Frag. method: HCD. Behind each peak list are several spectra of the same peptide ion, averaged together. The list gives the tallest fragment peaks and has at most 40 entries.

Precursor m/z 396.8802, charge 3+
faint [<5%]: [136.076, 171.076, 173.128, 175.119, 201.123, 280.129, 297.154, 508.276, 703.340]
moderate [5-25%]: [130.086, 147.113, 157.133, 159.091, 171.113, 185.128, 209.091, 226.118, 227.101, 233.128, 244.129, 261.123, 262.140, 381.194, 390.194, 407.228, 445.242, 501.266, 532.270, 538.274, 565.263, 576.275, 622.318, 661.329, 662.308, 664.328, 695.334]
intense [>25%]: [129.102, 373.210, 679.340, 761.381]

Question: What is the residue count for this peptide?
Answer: Length: 11 residues.

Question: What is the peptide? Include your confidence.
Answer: LADKPYGAPEK (firm, 99%)

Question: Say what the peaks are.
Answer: [(129.102, "y1-H2O"), (130.086, "y1-NH3"), (136.076, "Y immonium"), (147.113, "y1"), (157.133, "a2"), (185.128, "b2"), (226.118, "internal GAP"), (373.210, "y3"), (381.194, "y7²⁺"), (445.242, "y8²⁺"), (501.266, "y5"), (508.276, "b5-NH3"), (538.274, "y10²⁺"), (664.328, "y6"), (761.381, "y7")]